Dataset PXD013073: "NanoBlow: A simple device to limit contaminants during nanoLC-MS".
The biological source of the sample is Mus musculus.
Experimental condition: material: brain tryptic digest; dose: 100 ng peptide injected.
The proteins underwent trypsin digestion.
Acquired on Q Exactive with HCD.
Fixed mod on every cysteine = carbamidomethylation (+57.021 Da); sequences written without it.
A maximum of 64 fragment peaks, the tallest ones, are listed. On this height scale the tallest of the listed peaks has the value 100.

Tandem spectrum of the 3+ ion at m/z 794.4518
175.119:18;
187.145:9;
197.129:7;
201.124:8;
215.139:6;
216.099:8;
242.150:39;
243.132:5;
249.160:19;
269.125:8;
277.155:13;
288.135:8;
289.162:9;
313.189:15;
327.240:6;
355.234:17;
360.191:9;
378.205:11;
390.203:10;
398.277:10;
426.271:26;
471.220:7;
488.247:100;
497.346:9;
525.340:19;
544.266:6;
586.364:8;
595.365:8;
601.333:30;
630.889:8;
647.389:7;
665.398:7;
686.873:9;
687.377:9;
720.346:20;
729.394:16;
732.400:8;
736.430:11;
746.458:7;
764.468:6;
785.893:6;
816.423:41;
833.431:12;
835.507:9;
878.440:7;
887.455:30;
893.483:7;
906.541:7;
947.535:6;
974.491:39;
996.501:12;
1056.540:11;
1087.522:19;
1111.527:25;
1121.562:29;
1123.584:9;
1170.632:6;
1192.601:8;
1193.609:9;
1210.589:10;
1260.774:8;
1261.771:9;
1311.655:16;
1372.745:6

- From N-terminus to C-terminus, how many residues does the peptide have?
  Residues: 24.

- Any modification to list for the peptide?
  No, none to report.

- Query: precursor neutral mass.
  By the relation M = (m/z − 1.00728) × 3, M is 2380.334 Da.

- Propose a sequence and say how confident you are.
  GALLAVKPLGPTAAFSASQIPSER (prob. 0.99)

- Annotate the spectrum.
  * 175.119 = y1
* 216.099 = internal SQ
* 242.150 = b3
* 327.240 = a4
* 355.234 = b4
* 398.277 = a5
* 426.271 = b5
* 471.220 = y4-NH3
* 488.247 = y4
* 497.346 = a6
* 525.340 = b6
* 586.364 = b13-H2O^2
* 595.365 = b13^2
* 601.333 = y5
* 630.889 = b14^2
* 729.394 = y6
* 816.423 = y7
* 887.455 = y8
* 947.535 = b20^2
* 974.491 = y9
* 1121.562 = y10
* 1192.601 = y11
* 1193.609 = y11 iso1
* 1260.774 = b14
* 1261.771 = b14 iso1
Likely interfering peptide: LYTVDYLSNMVGGR [z=2] - b2 277.155, y3 289.162, b3 378.205, y7 720.346, y8 833.431, y9 996.501, y10 1111.527, y11 1210.589